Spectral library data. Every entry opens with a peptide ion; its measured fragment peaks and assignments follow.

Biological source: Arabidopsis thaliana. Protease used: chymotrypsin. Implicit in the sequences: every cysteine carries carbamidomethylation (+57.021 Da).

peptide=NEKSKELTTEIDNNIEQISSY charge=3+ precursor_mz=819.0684
269.111 <861> "y2"
269.120 <696>
338.131 <407> "y3-18"
356.146 <2807> "y3"
424.192 <232>
433.206 <221>
451.220 <402> "y4-18"
469.231 <1239> "y4"
507.271 <231> "b9-18^2+"
577.297 <484>
577.964 <233>
580.795 <980> "b10^2+"
581.306 <237>
597.284 <1123> "y5"
620.635 <1079>
627.314 <270>
637.345 <377> "b11^2+"
637.839 <461>
673.286 <199>
675.637 <263>
686.344 <294> "b12-17^2+"
694.828 <426>
695.016 <377>
701.315 <235>
708.324 <577> "y6-18"
723.136 <213>
726.332 <623> "y6"
747.360 <200>
751.865 <483> "b13^2+"
779.350 <241>
786.412 <312>
813.399 <552> "precursor-17^3+"
813.737 <1015> "precursor-17^3+ isotope"
929.943 <634> "b16^2+"
984.971 <311> "b17-18^2+"
1051.499 <232>
1598.767 <431> "b14-18"
1616.781 <2277> "b14"
1700.863 <521>
1711.849 <326> "b15-18"
1729.859 <2888> "b15"
1830.913 <307> "a16"
1841.892 <461> "b16-17"
1842.901 <570> "b16-17 isotope"
1858.895 <1820> "b16"
1858.915 <4286>
1874.909 <367>
1940.976 <230>
1968.931 <392> "b17-18"
1969.939 <760> "b17-17"
1986.969 <9818> "b17"
2072.067 <963>
2082.024 <517> "b18-18"
2100.055 <10000> "b18"
2151.057 <561>
2169.067 <3171> "b19-18"
2187.061 <1369>
2187.077 <5360> "b19"
2255.088 <2591>
2274.109 <694> "b20"
2401.152 <825>
2419.167 <2121>
2455.193 <1936> "precursor"
2459.151 <2709>
Confidence: 98%

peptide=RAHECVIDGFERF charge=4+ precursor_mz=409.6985
218.122 <357>
256.143 <431>
269.125 <463>
286.141 <681> "int IDG"
286.152 <1013> "int ER"
290.080 <539> "int EC"
304.160 <3916>
313.645 <4453>
317.675 <710>
322.188 <1236> "y2"
331.665 <663>
337.212 <788> "a3"
348.169 <357>
365.183 <526>
365.204 <5103> "b3"
368.638 <306>
374.174 <326>
377.179 <1236> "b6^2+"
416.195 <592>
433.194 <766>
433.219 <3457> "y3-18"
438.317 <331>
449.223 <446>
451.229 <10000> "y3"
466.230 <357>
466.252 <761> "a4"
467.257 <974>
473.219 <372>
477.222 <590> "b4-17"
493.264 <556>
494.248 <4546> "b4"
508.253 <1075>
509.254 <1743>
511.276 <639>
512.246 <360>
537.292 <632>
546.244 <303>
563.271 <3713>
580.285 <514> "y4-18"
598.301 <1736> "y4"
599.291 <573>
609.250 <318>
609.261 <629>
609.273 <475>
623.278 <957>
626.282 <3022> "a5"
637.240 <541>
654.276 <5903>
654.279 <4221> "b5"
655.262 <1111>
655.319 <2920> "y5"
690.261 <323>
707.340 <771>
708.319 <477>
725.344 <2678>
725.352 <4734> "a6"
752.331 <396> "y6-18"
752.366 <316>
753.323 <641> "y6-17"
753.343 <4041> "b6"
770.349 <1812> "y6"
770.366 <798>
838.442 <575>
866.435 <477> "b7"
Confidence: 99%

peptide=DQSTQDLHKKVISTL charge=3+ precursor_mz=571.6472
302.171 <225> "y3-18"
331.124 <291> "b3"
432.167 <403> "b4"
493.269 <212>
519.837 <557> "y9^2+"
521.961 <274>
533.637 <245>
558.818 <293>
578.351 <226>
606.406 <278>
619.348 <519>
623.869 <232>
632.870 <286> "y11-17^2+"
651.866 <242>
660.430 <239> "y6"
670.349 <301>
674.868 <258>
682.325 <232>
691.906 <1097> "y12^2+"
693.863 <422>
696.367 <321>
708.902 <406>
711.410 <300>
716.378 <281>
723.369 <330>
788.531 <247> "y7"
791.916 <429>
794.491 <258>
804.940 <233>
810.411 <258>
907.579 <299> "y8-18"
925.574 <252> "y8"
1021.584 <217>
1130.599 <519>
1148.618 <331>
1150.662 <1125>
1206.679 <301>
1237.679 <1256>
1251.712 <321>
1261.708 <214>
1281.763 <931> "y11"
1291.725 <378>
1320.729 <607>
1338.741 <1335>
1348.768 <298>
1364.788 <501> "y12-18"
1383.805 <1530>
1433.823 <1011>
1449.777 <880>
1451.771 <378>
1451.824 <1417> "y13-18"
1463.752 <280> "b13-17"
1469.764 <508>
1469.835 <10000> "y13"
1487.764 <246>
1562.813 <897>
1579.875 <856> "y14-18"
1580.875 <2561> "y14-17"
1584.838 <351>
1600.825 <264>
1618.853 <382>
1658.881 <869>
1677.877 <1451>
1712.948 <258>
Confidence: 99%